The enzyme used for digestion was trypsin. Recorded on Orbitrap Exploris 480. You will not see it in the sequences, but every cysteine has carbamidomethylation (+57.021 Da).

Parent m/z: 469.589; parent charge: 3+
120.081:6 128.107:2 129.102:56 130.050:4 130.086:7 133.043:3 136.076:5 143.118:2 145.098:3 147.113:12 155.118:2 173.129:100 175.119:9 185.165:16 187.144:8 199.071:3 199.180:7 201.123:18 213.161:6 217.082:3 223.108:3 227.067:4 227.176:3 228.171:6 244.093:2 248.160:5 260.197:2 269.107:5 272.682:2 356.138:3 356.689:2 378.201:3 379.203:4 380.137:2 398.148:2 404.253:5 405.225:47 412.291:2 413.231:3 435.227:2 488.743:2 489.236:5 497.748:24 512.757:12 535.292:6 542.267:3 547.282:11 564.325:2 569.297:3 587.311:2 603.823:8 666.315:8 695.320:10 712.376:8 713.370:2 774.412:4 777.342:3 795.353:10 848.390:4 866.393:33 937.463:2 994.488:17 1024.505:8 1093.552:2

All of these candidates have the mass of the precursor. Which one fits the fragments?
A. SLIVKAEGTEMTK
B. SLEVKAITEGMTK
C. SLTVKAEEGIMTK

Answer: A

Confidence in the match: firm
Peak assignments: 129.102 (y1-H2O), 130.086 (y1-NH3), 147.113 (y1), 173.129 (a2), 185.165 (IV-CO internal), 199.180 (LI-CO internal), 201.123 (b2), 213.161 (IV internal), 227.176 (LI internal), 228.171 (VK internal), 248.160 (y2), 379.203 (y3), 412.291 (IVKA internal), 488.743 (y9-H2O^2+), 489.236 (y9-NH3^2+), 497.748 (y9^2+), 547.282 (y10^2+), 603.823 (y11^2+), 666.315 (y6), 777.342 (y7-H2O), 795.353 (y7), 848.390 (y8-H2O), 866.393 (y8), 994.488 (y9), 1093.552 (y10)